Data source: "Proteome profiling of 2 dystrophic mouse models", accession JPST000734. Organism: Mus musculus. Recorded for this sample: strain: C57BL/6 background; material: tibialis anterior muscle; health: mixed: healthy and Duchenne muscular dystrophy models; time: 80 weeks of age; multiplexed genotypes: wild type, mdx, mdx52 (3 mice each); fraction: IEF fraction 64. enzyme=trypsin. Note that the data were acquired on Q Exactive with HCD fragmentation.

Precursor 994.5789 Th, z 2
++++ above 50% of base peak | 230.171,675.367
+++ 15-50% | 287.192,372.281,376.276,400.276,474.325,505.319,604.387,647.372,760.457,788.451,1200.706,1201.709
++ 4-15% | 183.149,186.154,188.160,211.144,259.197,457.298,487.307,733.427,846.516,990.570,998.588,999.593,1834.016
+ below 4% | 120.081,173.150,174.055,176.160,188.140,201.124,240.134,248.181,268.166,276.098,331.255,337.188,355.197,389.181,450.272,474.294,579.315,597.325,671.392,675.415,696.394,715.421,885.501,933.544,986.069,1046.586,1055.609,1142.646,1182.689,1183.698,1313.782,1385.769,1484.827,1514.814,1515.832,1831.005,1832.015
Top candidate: (tmt)-GIGW(diox)IPIGSLEVEK(tmt) 90%
PTMs: a TMT 6/10/11-plex tag on the N-terminus, dioxidation on W4 and a TMT 6/10/11-plex tag on K14
Chemical formula: C86[13C]8H152N18[15N]2O26
Calculated monoisotopic mass: 1987.1396 Da
Mass error: +1.8 ppm
Share of listed intensity explained: 87%
Cleavages seen: 13 of 13
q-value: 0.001
Residues the ladder does not order: none
Assigned peaks: 376.276 y1; 505.319 y2; 604.387 y3; 733.427 y4; 846.516 y5; 933.544 y6; 990.570 y7; 1200.706 y9; 1313.782 y10; 287.192 b1; 400.276 b2; 457.298 b3; 675.367 b4; 788.451 b5; 885.501 b6; 998.588 b7; 1055.609 b8; 1142.646 b9; 487.307 y2-18; 715.421 y4-18; 1182.689 y9-18; 259.197 a1; 372.281 a2; 647.372 a4; 760.457 a5; 986.069 precursor-17^2; 183.149 int. IP-28; 201.124 int. SL; 211.144 int. IP; 268.166 int. PIG; 276.098 int. GW(diox); 355.197 int. PIGS; 389.181 int. IGW(diox); 597.325 int. PIGSLE; 230.171 tag ion; 999.593 b7+i; 1183.698 y9-18+i; 1201.709 y9+i